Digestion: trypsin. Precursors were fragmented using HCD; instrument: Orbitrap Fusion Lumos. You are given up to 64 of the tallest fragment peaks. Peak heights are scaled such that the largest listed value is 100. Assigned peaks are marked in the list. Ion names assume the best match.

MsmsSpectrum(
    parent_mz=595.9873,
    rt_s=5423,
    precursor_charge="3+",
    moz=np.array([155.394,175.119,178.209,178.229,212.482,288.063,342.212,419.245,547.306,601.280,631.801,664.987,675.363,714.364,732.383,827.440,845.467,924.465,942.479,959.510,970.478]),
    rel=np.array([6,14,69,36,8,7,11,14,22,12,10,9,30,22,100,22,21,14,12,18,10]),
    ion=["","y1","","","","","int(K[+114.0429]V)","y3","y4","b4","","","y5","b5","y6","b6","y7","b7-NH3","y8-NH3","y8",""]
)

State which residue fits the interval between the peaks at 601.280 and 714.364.
Gap: 113.084 | Match: leucine or isoleucine (L/I) | Residue mass: 113.084

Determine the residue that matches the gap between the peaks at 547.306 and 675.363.
The peaks are 128.057 apart, matching glutamine (Q) with residue mass 128.059.

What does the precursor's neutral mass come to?
By the relation M = (m/z − 1.00728) × 3, M is 1784.940 Da.

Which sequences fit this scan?
[+42.0106]-GC[+57.0215]K[+114.0429]VLLNIGQQMLR
Certainty: near certain, 99%
Close rivals: -

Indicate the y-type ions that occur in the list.
y1, y3, y4, y5, y6, y7 and y8.

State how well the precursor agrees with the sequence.
A theoretical m/z of 595.9869 puts the error at +0.6 ppm.

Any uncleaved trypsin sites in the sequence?
Missed sites: 0.

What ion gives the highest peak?
The ion at m/z 732.383 is y6, corresponding to the last 6 residues (GQQMLR), charge 1+.